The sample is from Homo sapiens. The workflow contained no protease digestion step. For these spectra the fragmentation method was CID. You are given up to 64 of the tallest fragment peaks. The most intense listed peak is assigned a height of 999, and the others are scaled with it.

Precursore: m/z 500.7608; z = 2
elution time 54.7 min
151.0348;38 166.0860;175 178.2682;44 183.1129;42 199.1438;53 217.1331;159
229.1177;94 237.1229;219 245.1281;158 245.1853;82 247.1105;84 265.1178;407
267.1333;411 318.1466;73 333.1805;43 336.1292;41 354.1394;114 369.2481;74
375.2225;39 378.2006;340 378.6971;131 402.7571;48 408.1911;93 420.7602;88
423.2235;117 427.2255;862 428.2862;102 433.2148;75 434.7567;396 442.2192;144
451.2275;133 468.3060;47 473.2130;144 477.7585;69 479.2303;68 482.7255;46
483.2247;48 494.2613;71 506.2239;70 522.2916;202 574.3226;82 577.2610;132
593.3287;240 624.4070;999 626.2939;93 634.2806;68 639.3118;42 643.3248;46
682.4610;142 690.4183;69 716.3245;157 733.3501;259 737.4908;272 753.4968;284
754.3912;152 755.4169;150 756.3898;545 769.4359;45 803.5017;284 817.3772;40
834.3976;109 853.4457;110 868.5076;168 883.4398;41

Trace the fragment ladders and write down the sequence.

Given a precursor m/z of 500.7608 and a charge of 2+, the neutral mass equals 999.507 Da.

y series (read from the C-terminus; start 19.018, water plus a proton):
y(n) 375.2225: +356.2047 = an unassigned stretch
y(n) 522.2916: +147.0691 = F
y(n) 593.3287: +71.0371 = A
y(n) 756.3898: +163.0611 = Y
y(n) 853.4457: +97.0559 = P
From the final y ion to the full peptide (MH+): 147.07 = F

Start at 1.007 (a proton) and follow the b series from the N-terminus:
b2 245.1281: +244.1208 = a mass that would fit F + P, or L/I + M
b3 408.1911: +163.0630 = Y
b4 479.2303: +71.0392 = A
b5 626.2939: +147.0636 = F
b6 754.3912: +128.0973 = K
b7 883.4398: +129.0486 = E
Gap between the last b ion and the whole peptide (MH+, less water): 99.06 = V

FPYAFKEV matches; calculated mass 999.507 Da.

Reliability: near certain
Marked peaks: a2 217.1331 | y2-H2O 229.1177 | b2 245.1281 | y3 375.2225 | y6++ 378.6971 | b3 408.1911 | y7++ 427.2255 | b7-H2O++ 433.2148 | b7++ 442.2192 | b4 479.2303 | y4 522.2916 | y5 593.3287 | b5 626.2939 | b6 754.3912 | y6 756.3898 | y7 853.4457 | b7 883.4398
Apparently also in the isolation window: VM(ox)APRALLL/2 at m/z 500.30, with y2 245.1853 | b2 247.1105 | b3 318.1466 | y6 682.4610 | y7 753.4968 | b7 755.4169 | b8 868.5076